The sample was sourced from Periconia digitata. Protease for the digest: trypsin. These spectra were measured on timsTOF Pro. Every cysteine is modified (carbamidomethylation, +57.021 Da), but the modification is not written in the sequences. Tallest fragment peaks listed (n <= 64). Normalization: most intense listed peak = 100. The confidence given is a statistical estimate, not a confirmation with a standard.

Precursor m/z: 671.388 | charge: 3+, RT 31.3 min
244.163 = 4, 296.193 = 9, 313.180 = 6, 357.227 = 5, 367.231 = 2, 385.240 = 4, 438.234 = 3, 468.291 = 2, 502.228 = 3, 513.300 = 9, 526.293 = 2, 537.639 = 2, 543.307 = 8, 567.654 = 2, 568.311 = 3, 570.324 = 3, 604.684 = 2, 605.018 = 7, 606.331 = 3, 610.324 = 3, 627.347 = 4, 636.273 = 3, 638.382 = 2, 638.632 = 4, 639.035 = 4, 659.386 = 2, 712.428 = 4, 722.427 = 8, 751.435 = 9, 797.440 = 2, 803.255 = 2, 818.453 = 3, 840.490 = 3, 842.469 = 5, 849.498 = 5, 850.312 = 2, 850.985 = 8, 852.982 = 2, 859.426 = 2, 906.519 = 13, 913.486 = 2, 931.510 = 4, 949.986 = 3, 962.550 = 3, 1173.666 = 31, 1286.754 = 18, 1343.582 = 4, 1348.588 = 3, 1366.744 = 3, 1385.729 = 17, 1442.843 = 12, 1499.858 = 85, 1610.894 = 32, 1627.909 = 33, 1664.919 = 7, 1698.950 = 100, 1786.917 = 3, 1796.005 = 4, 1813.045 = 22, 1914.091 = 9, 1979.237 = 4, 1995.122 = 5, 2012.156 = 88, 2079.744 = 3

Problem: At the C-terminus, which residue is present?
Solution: Residue: lysine (K).

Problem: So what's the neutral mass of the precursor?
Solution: The m/z less the proton mass (1.00728), all multiplied by 3, is 2011.142 Da.

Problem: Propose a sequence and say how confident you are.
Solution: VTIAQGGVLPNIHQNLLPK [0.99]

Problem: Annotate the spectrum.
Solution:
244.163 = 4 y2, 296.193 = 9 b3-H2O, 313.180 = 6 n/a, 357.227 = 5 n/a, 367.231 = 2 b4-H2O, 385.240 = 4 b4, 438.234 = 3 n/a, 468.291 = 2 n/a, 502.228 = 3 n/a, 513.300 = 9 b5, 526.293 = 2 n/a, 537.639 = 2 n/a, 543.307 = 8 n/a, 567.654 = 2 n/a, 568.311 = 3 n/a, 570.324 = 3 b6, 604.684 = 2 y17^3+, 605.018 = 7 n/a, 606.331 = 3 n/a, 610.324 = 3 b7-NH3, 627.347 = 4 b7, 636.273 = 3 n/a, 638.382 = 2 n/a, 638.632 = 4 n/a, 639.035 = 4 n/a, 659.386 = 2 n/a, 712.428 = 4 y6, 722.427 = 8 n/a, 751.435 = 9 n/a, 797.440 = 2 n/a, 803.255 = 2 n/a, 818.453 = 3 n/a, 840.490 = 3 n/a, 842.469 = 5 n/a, 849.498 = 5 y7, 850.312 = 2 n/a, 850.985 = 8 n/a, 852.982 = 2 n/a, 859.426 = 2 n/a, 906.519 = 13 y17^2+, 913.486 = 2 n/a, 931.510 = 4 n/a, 949.986 = 3 n/a, 962.550 = 3 n/a, 1173.666 = 31 y10, 1286.754 = 18 y11, 1343.582 = 4 n/a, 1348.588 = 3 n/a, 1366.744 = 3 n/a, 1385.729 = 17 n/a, 1442.843 = 12 y13, 1499.858 = 85 y14, 1610.894 = 32 y15-NH3, 1627.909 = 33 y15, 1664.919 = 7 n/a, 1698.950 = 100 y16, 1786.917 = 3 n/a, 1796.005 = 4 n/a, 1813.045 = 22 n/a, 1914.091 = 9 n/a, 1979.237 = 4 n/a, 1995.122 = 5 n/a, 2012.156 = 88 prec, 2079.744 = 3 n/a